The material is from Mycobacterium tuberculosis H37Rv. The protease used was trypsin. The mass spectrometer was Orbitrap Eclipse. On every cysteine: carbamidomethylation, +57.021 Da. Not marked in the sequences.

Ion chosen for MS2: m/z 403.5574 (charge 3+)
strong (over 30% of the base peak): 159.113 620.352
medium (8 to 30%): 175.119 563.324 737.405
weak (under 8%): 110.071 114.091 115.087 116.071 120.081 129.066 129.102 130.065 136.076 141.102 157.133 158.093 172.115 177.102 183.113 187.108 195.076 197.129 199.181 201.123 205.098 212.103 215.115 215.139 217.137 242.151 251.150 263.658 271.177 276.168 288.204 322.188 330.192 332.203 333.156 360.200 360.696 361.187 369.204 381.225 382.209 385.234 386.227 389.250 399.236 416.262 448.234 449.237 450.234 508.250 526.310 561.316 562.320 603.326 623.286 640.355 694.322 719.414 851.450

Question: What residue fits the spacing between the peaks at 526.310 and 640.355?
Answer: The interval measures 114.045 and matches asparagine (N), residue mass 114.043.

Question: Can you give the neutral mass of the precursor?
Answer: Computed: 1207.650 Da. Method: (m/z − 1.00728) × 3.

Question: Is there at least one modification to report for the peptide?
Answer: Modifications to report: none.

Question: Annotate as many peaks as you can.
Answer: 175.119 [y1 +R] | 276.168 [y2 +T] | 389.250 [y3 +L] | 526.310 [y4 +H] | 263.658 [y4²⁺] | 640.355 [y5 +N] | 737.405 [y6 +P] | 369.204 [y6²⁺] | 851.450 [y7 +N] | 158.093 [y1-NH3] | 360.200 [y6-H2O²⁺] | 360.696 [y6-NH3²⁺] | 217.137 [a2] | 110.071 [H immonium]

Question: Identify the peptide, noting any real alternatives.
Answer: MLLNPNHLTR (confidence 0.99)

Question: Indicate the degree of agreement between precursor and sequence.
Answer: Referenced to the computed m/z of 403.5571, the error is +0.7 ppm.

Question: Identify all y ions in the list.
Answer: y1, y2, y3, y4, y5, y6 and y7.

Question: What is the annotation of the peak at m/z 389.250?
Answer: Peak m/z 389.250 -> y3: the last 3 residues (LTR), charge 1+.

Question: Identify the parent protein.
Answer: Probable acyl-CoA dehydrogenase FadE4 (fadE4, P96414), residues 1 to 10.